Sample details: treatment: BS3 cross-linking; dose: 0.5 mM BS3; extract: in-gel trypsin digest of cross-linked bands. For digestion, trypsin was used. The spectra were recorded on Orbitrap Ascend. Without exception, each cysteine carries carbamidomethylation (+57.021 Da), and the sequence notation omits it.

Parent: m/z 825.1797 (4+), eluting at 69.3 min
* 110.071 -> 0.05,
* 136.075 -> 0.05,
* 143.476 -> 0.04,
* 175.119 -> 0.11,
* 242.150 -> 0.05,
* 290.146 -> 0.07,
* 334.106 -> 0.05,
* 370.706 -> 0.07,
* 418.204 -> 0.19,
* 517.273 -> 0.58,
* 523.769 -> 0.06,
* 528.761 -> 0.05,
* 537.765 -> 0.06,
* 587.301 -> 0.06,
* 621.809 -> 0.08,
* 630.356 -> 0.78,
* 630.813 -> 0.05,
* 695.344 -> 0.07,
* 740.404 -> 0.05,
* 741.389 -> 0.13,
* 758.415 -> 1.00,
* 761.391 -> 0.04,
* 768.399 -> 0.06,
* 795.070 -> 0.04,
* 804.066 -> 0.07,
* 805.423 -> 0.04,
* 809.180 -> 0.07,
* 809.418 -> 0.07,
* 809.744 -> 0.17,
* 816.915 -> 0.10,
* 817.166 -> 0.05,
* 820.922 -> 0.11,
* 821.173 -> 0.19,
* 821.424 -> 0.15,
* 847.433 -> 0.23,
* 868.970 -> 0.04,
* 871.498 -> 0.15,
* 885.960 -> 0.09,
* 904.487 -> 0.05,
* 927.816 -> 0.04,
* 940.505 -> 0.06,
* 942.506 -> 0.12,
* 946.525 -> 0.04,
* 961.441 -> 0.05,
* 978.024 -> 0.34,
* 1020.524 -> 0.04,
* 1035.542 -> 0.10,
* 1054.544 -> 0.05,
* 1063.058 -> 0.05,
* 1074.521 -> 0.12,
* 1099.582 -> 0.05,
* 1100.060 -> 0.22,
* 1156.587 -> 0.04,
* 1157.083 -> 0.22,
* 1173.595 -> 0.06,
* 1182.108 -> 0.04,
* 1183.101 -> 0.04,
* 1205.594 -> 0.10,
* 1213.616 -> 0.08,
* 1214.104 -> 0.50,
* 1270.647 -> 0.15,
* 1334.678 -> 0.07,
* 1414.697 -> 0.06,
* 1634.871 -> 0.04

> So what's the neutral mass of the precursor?
3296.690 Da, which is the difference m/z − 1.00728 multiplied by 4.

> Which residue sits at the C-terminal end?
R, that is, arginine.

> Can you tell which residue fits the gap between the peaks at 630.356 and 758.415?
The spacing of 128.059 matches glutamine (Q), whose residue mass is 128.059.

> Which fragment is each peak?
175.12 (y1 +R); 290.15 (y2 +D); 418.20 (y3 +Q); 517.27 (y4 +V); 630.36 (y5 +I); 758.42 (y6 +Q); 871.50 (y7 +L); 1099.58 (y9 +NN); 1414.70 (y12 +AN(deam)E); 1063.06 (y18 2+); 334.11 (b3 +M(ox)GE); 961.44 (b9); 1074.52 (b10 +I); 537.77 (b10 2+); 1173.60 (b11 +V); 587.30 (b11 2+); 630.81 (b12 2+ +S); 885.96 (b16 2+); 942.51 (b17 2+ +I); 978.02 (b18 2+ +A); 1035.54 (b19 2+ +N(deam)); 1100.06 (b20 2+ +E); 1157.08 (b21 2+ +N); 1214.10 (b22 2+ +N); 809.74 (b22 3+); 1270.65 (b23 2+ +L); 847.43 (b23 3+); 1334.68 (b24 2+ +Q); 927.82 (b25 3+ +I); 740.40 (y6-H2O); 741.39 (y6-NH3); 370.71 (y6-H2O 2+); 1054.54 (y18-NH3 2+); 528.76 (b10-H2O 2+); 621.81 (b12-H2O 2+); 695.34 (b13-H2O 2+); 1205.59 (b22-NH3 2+); 809.18 (precursor-CH4SO 4+); 820.92 (precursor-NH3 4+); 242.15 (internal LQ); 110.07 (immonium H); 821.17 (precursor-NH3 4+ 13C); 821.42 (precursor-NH3 4+ 13C2)

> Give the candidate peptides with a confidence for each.
M(ox)GETVRPSSIVSFLLHIAN(deam)ENNLQIVQDR, probability 98%